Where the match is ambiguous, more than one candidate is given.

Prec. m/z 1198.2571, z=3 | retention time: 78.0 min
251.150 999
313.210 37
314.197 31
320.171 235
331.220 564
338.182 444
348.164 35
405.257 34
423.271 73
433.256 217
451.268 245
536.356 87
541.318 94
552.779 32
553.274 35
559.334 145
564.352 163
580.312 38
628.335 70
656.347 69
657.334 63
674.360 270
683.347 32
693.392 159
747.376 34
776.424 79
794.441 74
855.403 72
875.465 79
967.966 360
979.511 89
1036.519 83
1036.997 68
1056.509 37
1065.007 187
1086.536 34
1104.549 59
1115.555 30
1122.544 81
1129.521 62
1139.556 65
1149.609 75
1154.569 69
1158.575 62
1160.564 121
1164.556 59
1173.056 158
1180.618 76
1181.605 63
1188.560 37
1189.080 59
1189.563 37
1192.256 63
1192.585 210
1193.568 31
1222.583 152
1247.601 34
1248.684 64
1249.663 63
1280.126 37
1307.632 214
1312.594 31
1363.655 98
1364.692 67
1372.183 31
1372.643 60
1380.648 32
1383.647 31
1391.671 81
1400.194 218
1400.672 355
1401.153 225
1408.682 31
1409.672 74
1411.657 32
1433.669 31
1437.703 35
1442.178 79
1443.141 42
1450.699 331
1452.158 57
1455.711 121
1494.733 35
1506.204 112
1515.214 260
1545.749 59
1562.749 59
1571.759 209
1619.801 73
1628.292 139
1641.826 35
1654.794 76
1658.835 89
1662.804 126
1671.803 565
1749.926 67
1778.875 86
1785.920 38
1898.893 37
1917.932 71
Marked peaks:
251.150  b2
313.210  y2-18
314.197  y2-17
320.171  b3-18
331.220  y2
338.182  b3
423.271  a4
433.256  b4-18
451.268  b4
536.356  a5
541.318  y4-18
552.779  y9^2
559.334  y4
564.352  b5
656.347  y5-18
657.334  y5-17
674.360  y5
693.392  b6
747.376  y12^2
776.424  b7-18
794.441  b7
855.403  y14^2
967.966  y16^2
979.511  b9
1056.509  y18-17^2
1065.007  y18^2
1086.536  y9-18
1104.549  y9
1129.521  y19^2
1149.609  b11
1160.564  y31^3
1173.056  y20^2
1188.560  b22^2
1192.256  p-18^3
1192.585  p-17^3
1222.583  y21^2
1248.684  b12
1307.632  y23^2
1364.692  y11
1391.671  y25-17^2
1400.194  y25^2
1442.178  y26-17^2
1450.699  y26^2
1506.204  y27-18^2
1515.214  y27^2
1562.749  y28-18^2
1571.759  y28^2
1619.801  y29-17^2
1628.292  y29^2
1641.826  b16-17
1658.835  b16
1662.804  y30-18^2
1671.803  y30^2
1917.932  y16-17
Possible peptides: {"IHSLLETGQGLVSEGHPQSEEFIALMDDLDRR": "near certain"}
Modifications: none
Chemical formula: C154H246N44O53S
Calculated mass: 3591.7628 Da
Intensity explained: 75%
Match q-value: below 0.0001
From protein: Uncharacterized protein (DPMN_099609, A0A9D4R7T9)
Position in protein: 60-91
Taxon: Dreissena polymorpha
Measured neutral mass: 3591.749 Da
Stretches of unproven order: G8-Q9, G10-L11, G15-H16, P17-Q18, S19-E20, A24-D27, L29-D30

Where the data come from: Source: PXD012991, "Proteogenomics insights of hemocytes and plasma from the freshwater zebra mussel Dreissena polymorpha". Organism of origin: Dreissena polymorpha. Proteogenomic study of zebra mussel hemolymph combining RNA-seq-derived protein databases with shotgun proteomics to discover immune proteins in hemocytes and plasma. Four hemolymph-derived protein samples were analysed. Peptides were generated by digestion with trypsin. The spectra were recorded on Q Exactive.